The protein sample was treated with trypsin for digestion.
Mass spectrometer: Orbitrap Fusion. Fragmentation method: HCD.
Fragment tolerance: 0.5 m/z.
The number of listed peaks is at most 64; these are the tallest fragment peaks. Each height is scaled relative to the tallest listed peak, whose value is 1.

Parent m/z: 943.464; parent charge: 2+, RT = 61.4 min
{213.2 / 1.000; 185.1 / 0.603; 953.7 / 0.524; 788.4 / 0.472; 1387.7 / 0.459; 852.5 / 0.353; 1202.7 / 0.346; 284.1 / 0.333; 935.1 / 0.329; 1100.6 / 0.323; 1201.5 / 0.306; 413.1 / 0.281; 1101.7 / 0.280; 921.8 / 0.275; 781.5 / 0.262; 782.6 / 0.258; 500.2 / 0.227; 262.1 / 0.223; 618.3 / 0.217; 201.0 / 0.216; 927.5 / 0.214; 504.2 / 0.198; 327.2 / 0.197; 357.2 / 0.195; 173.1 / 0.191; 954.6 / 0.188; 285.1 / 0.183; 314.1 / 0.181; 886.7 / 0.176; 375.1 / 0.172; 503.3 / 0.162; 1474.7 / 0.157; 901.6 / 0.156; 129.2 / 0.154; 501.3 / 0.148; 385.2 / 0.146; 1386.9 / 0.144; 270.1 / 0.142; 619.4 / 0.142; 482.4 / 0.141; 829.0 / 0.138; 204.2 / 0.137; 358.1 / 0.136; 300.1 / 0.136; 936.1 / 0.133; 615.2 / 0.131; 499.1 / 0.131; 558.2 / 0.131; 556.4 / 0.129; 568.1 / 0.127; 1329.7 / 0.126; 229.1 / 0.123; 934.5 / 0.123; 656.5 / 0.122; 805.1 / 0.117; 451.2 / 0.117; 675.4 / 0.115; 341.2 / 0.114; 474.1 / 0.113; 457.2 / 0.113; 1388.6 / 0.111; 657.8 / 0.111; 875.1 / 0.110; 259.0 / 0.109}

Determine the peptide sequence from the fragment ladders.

The precursor m/z of 943.464 at charge 2+ translates to a neutral mass of 1884.913 Da.

y ladder (C-terminus first), start = water + proton (19.018):
y2 262.1: +243.1 = a gap (could be D + K/Q, or E + N, or G + W, or R + S, in either order)
y3 375.1: +113.0 = L/I
y4 503.3: +128.2 = K/Q
y5 618.3: +115.0 = D
y6 781.5: +163.2 = Y
y7 852.5: +71.0 = A
y8 953.7: +101.2 = T
y9 1100.6: +146.9 = F
y10 1201.5: +100.9 = T
y(n) 1329.7: +128.2 = a gap (could be K/Q, or A + G, in either order)
y(n) 1386.9: +57.2 = G
Beyond the last y ion, up to the whole peptide (MH+): 499.0 = a gap that this step does not resolve

b series, N-terminal residue first, counted from a proton (1.007):
b2 213.2: +212.2 = a gap (could be D + P, or L/I + V, in either order)
b3 284.1: +70.9 = A
b4 413.1: +129.0 = E
b5 500.2: +87.1 = S

Putting the steps together: [212.2 Da]AESG[128.2 Da]TFTAYD(K/Q)L[243.1 Da]. This is not a full sequence. Any L could be I.

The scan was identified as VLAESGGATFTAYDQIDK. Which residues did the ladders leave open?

212.2: VL, 212.152 by calculation
128.2: GA, 128.059 by calculation
243.1: DK, 243.122 by calculation
Peptide mass: 1884.911 Da (calculated).

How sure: very strong
Fragment annotation: b2 (213.2), a2 (185.1), y8 (953.7), y7 (852.5), b3 (284.1), y9 (1100.6), y10 (1201.5), b4 (413.1), y9 iso1 (1101.7), y6 (781.5), b5 (500.2), y2 (262.1), y5 (618.3), y3-18 (357.2), y8 iso1 (954.6), y3 (375.1), y4 (503.3), y1-18 (129.2), a4 (385.2), y13 (1386.9), b5-18 (482.4), y12 (1329.7), p-18^2+ (934.5)